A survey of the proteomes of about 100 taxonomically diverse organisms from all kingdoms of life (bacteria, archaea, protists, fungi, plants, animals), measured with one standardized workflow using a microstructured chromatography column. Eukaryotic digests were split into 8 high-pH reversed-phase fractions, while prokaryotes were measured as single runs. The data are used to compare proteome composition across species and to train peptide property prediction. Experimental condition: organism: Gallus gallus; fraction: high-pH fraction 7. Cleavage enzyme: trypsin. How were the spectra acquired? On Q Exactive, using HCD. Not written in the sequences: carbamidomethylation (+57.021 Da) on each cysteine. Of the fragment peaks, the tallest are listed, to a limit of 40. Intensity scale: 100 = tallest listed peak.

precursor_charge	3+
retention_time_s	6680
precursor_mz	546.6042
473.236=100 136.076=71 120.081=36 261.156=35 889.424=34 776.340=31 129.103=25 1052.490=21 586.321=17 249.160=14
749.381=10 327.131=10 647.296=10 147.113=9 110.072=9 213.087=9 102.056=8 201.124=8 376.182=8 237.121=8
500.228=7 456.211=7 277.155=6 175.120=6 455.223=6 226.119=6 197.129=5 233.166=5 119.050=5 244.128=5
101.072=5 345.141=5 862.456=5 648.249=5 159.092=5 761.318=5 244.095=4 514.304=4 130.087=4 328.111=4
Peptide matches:
- KPNCFELYIPDNK (99%)
Molecular formula: C74H112N18O22S | Precursor mass error: -0.7 ppm | Matched intensity: 87% | Bond coverage: 9 of 12 | Stretches of unproven order: K1-C4
Assignments: 102.056 immonium E; 120.081 immonium F; 129.103 y1-H2O; 130.087 y1-NH3; 136.076 immonium Y; 147.113 y1; 213.087 int(PD); 237.121 y4++; 244.128 y2-NH3; 249.160 int(LY-CO); 261.156 y2; 277.155 int(LY); 327.131 int(PDN); 376.182 y3; 455.223 y4-H2O; 456.211 y4-NH3; 473.236 y4; 500.228 b4; 586.321 y5; 647.296 b5; 648.249 int(PNCFE); 749.381 y6; 776.340 b6; 862.456 y7; 889.424 b7; 1052.490 b8